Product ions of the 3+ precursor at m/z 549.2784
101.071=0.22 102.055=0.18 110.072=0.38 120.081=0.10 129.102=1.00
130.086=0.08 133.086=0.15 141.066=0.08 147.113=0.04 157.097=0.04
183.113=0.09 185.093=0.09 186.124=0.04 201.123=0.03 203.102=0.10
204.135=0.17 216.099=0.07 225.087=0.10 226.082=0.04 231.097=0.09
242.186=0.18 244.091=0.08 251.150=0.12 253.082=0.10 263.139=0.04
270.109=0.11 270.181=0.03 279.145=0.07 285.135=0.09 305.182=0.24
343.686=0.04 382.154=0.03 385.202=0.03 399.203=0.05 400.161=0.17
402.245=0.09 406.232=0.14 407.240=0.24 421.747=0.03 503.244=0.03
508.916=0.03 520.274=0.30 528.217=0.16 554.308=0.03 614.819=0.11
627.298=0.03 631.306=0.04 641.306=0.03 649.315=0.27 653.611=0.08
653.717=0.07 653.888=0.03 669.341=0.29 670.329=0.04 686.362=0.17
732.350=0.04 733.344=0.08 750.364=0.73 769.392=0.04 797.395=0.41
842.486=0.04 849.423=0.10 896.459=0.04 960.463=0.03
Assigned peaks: Q immonium 101.071; E immonium 102.055; H immonium 110.072; F immonium 120.081; a1 129.102; y1-NH3 130.086; y1 147.113; b1 157.097; internal-VT-H2O 183.113; internal-TT-H2O 185.093; y2-H2O 186.124; internal-VT 201.123; internal-TT 203.102; y2 204.135; internal-NT 216.099; internal-TE 231.097; a2 242.186; internal-DQ 244.091; internal-LH 251.150; b2 270.181; internal-HF 285.135; y3 305.182; b6++ 399.203; internal-HFD 400.161; y4 406.232; b3 407.240; y5-NH3 503.244; y5 520.274; internal-HFDQ 528.217; b4 554.308; y6-H2O 631.306; y6 649.315; b5 669.341; y7-H2O 732.350; y7-NH3 733.344; y7 750.364; b6 797.395; y8 849.423; b7 896.459; y9-NH3 960.463
Top hit: [Carbamidomethyl]-VLHFDQVTENTTGK
P(correct): 0.85
Next best: none close
Modifications: carbamidomethylation on the N-terminus
Molecular formula: C71H112N20O25
Error: +1.6 ppm
Intensity explained: 81%
Bonds covered: 13 of 13
Observed mass: 1644.813 Da
Residues the ladder does not order: none

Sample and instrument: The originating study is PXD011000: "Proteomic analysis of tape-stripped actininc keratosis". The sample originates from Homo sapiens. Sample conditions: material: skin stratum corneum (tape strip); clinical group: normal skin. Cleavage enzyme: trypsin. Fragment spectra were generated by HCD and measured on Q Exactive.